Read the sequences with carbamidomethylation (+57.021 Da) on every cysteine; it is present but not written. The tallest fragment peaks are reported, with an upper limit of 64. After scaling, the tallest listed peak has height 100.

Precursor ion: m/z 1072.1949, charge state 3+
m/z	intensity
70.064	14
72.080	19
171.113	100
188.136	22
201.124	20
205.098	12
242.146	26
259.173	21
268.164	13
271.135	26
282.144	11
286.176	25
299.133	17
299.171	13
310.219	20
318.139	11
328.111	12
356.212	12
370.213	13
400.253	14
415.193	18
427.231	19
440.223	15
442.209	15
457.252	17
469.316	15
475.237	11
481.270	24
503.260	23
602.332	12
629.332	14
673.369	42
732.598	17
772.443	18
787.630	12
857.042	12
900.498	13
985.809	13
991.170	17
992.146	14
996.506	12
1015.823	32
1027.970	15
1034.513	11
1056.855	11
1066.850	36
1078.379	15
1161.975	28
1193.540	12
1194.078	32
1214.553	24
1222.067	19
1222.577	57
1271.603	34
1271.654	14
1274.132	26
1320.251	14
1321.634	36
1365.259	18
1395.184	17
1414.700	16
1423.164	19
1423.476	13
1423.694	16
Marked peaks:
469.316  y4
1193.540  y20++
1222.067  y21++ +G
1271.603  y22++ +V
1423.164  y25++ +GFV
171.113  b2 +VA
242.146  b3 +A
370.213  b4 +Q
427.231  b5 +G
673.369  b7 +FV
772.443  b8 +V
900.498  b10 +GA
1414.700  y25-NH3++
70.064  imm P
72.080  imm V
Putative IDs:
#1 VAAQGFVVGAMTLGMGYHMYQEFWAKPKP, 90%
Elemental formula: C150H220N36O37S3; Calculated mass: 3213.5602 Da; Precursor error: +0.8 ppm; Measured neutral mass: 3213.563 Da

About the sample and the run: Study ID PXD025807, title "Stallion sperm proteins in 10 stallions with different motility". Sample source (organism): Equus caballus. Sample details: material: spermatozoa; method: reversed-phase UHPLC, positive ESI, Q-TOF, auto MS/MS, label-free. The proteins were cleaved with trypsin. Fragmentation | CID.